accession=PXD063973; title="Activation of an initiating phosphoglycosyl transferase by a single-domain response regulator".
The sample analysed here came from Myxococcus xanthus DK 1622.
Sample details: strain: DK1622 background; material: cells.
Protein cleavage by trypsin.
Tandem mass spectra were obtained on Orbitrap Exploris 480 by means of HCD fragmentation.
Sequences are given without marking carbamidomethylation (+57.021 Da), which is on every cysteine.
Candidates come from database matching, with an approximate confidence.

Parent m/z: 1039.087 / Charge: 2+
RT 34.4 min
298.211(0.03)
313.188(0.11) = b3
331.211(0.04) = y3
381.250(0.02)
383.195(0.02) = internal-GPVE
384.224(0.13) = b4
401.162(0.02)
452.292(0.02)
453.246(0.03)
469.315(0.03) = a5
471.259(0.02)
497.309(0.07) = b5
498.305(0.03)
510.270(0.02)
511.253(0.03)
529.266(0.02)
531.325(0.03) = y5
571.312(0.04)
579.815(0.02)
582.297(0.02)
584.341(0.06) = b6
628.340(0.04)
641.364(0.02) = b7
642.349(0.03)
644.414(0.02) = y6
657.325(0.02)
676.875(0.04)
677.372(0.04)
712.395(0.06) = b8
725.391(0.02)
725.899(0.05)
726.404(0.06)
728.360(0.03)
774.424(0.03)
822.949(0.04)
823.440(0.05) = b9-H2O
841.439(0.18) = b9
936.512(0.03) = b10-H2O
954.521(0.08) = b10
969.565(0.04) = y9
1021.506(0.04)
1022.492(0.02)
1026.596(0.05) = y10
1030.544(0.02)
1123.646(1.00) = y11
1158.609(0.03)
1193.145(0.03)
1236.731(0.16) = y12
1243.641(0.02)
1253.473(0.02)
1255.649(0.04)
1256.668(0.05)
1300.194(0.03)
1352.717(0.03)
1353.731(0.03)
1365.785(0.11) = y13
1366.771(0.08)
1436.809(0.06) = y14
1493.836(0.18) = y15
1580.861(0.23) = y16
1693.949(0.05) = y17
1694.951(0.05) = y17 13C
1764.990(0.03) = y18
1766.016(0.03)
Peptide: LAQALSGAELPGPVELTVVGR
ID confidence: very strong
PTMs: none
Molecular formula: C92H157N25O29
Monoisotopic mass: 2076.1579 Da
Explained intensity: 71%
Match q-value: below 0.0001
Source protein: Polyketide synthase type I (MXAN_3620, Q1D6B6)
Residues: 1028-1048
Species: Myxococcus xanthus
Precursor neutral mass: 2076.159 Da